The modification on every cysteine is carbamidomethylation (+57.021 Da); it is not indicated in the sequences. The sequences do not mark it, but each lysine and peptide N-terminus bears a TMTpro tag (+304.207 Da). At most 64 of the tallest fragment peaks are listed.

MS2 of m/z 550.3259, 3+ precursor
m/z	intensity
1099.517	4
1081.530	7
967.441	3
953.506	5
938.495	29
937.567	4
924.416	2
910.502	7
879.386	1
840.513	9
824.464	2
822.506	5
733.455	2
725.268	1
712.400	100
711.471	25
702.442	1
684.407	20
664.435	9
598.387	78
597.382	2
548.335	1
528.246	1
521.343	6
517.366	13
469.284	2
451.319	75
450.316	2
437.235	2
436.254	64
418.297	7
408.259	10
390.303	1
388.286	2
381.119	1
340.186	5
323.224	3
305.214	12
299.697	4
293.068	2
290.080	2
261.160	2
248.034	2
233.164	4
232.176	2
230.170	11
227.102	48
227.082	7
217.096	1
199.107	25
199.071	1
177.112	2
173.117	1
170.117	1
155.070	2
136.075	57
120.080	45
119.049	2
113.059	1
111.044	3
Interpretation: MLYPELFK
Conf.: very strong, 99%
Mods: only the fixed ones; Calculated mass: 1647.9555 Da; Mass error: +0.2 ppm; Share of listed intensity explained: 85%; Bond coverage: 6 of 7; Measured neutral mass: 1647.956 Da
Peak assignments:
451.319: y1
598.387: y2
299.697: y2(2+)
711.471: y3
840.513: y4
937.567: y5
469.284: y5(2+)
436.254: b1
712.400: b3
938.495: b5
822.506: y4-H2O
408.259: a1
521.343: a2
684.407: a3
910.502: a5
199.107: internal-PE-CO
227.102: internal-PE
233.164: internal-LF-CO
261.160: internal-LF
340.186: internal-PEL
120.080: imm(F)
136.075: imm(Y)
305.214: whole tag

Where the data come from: The proteins had been digested by trypsin. Recorded on Orbitrap Exploris 480. Note that fragments of known charge are reported as if singly charged.